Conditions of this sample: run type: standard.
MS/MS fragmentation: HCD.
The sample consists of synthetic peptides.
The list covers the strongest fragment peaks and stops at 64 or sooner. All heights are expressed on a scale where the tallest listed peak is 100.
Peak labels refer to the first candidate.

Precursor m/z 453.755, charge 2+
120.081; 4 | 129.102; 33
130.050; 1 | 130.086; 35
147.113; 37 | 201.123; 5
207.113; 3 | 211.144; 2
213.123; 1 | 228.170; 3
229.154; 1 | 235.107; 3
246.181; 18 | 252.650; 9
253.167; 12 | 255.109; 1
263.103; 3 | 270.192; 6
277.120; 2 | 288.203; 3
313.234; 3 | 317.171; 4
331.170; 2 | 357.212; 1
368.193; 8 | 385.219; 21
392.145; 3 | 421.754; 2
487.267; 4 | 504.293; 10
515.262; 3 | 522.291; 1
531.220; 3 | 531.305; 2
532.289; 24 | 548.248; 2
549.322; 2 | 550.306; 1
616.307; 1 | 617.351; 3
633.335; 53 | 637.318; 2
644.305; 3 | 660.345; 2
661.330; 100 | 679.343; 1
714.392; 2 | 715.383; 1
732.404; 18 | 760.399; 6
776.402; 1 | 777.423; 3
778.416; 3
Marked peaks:
mz,ion
120.081,Imm-F
129.102,y1-H2O
130.086,y1-NH3
147.113,y1
228.170,y2-H2O
229.154,y2-NH3
235.107,internal DF-CO
246.181,y2
253.167,b2-NH3
263.103,internal DF
270.192,b2
277.120,internal FE
331.170,b5++
357.212,y3-H2O
368.193,b3-NH3
385.219,b3
392.145,internal DFE
504.293,a4
515.262,b4-NH3
522.291,y4
532.289,b4
548.248,internal RDFE
633.335,a5
637.318,y5
644.305,b5-NH3
661.330,b5
732.404,a6
760.399,b6
Best match: LRDFEVK (confidence 0.98)
Modifications: none
Chemical formula: C41H67N11O12
Calculated mass: 905.4971 Da
Matched intensity: 86%
Neutral mass: 905.495 Da
Order taken from the database: L1-R2